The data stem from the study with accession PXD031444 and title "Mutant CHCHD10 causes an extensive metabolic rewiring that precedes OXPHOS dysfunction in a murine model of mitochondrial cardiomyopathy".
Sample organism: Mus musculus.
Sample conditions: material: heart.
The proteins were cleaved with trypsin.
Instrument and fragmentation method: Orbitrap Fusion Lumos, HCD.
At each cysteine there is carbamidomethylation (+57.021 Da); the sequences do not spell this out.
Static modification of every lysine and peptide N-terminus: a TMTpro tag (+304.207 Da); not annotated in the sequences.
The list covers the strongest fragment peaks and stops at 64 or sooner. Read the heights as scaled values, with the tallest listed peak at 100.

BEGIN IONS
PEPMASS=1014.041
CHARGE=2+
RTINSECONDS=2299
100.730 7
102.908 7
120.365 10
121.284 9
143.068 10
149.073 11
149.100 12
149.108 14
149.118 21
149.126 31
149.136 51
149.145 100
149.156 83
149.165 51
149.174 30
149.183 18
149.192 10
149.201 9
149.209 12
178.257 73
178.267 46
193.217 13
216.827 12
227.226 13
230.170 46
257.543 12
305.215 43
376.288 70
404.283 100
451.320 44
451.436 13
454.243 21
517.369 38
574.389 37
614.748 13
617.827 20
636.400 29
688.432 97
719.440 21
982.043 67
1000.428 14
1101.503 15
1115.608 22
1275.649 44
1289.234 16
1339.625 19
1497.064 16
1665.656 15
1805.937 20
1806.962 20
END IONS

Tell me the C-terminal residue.
K = lysine.

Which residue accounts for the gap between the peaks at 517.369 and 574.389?
Delta = 57.020; match: glycine (G) (residue mass 57.021).

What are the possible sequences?
VLGNPSNEEM[+15.9949]NAK, confident, 99%

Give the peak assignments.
{"404.28": "b1", "688.43": "b4", "376.29": "a1", "982.04": "parent-CH4SO^2", "1275.65": "y9-CH4SO", "451.32": "y1", "305.22": "whole tag", "517.37": "b2", "574.39": "b3", "636.40": "y3", "1115.61": "b8", "719.44": "y4-CH4SO"}

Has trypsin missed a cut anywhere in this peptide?
No.

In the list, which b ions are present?
b1, b2, b3, b4 and b8.

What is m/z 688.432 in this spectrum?
The annotation at m/z 688.432 is b4, which stands for the first 4 residues (VLGN), charge 1+.

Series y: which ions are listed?
y1 and y3.